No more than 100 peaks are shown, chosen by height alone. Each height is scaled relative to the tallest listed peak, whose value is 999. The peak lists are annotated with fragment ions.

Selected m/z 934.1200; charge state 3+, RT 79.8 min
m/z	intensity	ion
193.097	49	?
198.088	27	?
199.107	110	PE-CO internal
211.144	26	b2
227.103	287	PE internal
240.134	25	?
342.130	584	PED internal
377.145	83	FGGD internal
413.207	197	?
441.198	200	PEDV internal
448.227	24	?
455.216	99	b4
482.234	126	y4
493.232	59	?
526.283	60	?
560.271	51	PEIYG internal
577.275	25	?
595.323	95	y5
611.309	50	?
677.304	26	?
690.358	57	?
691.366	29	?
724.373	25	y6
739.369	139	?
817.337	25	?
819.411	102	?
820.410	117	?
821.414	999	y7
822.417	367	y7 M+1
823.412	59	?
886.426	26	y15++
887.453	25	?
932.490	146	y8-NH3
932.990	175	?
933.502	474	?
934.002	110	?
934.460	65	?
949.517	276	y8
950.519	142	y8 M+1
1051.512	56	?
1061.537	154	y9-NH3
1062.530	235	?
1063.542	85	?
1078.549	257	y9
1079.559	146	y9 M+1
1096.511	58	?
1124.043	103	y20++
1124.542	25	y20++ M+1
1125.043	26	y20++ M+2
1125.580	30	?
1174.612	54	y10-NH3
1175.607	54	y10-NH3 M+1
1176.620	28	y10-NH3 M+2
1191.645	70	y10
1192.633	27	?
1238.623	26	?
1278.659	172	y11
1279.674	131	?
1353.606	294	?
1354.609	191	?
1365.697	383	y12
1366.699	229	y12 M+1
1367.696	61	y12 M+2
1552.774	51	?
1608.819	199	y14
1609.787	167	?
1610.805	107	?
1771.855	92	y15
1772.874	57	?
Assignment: IPEDVFGGDVYGWSSLEKPEIYGSR (firm)
Formula: C128H186N30O41 | Precursor error: -0.4 ppm | Bond coverage: 14 of 24 | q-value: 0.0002

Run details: The sample was obtained from Arabidopsis thaliana. Conditions of this sample: strain: Col-0; material: roots; treatment: naphthyl acetic acid; dose: 5 µM; time: 3 days after treatment (17 days growth); medium: 0.3x Murashige and Skoog, 1% sucrose, liquid; extract: anti-GFP co-immunoprecipitation of crosslinked microsomes. The proteins were cleaved with trypsin. Data acquired on Q Exactive.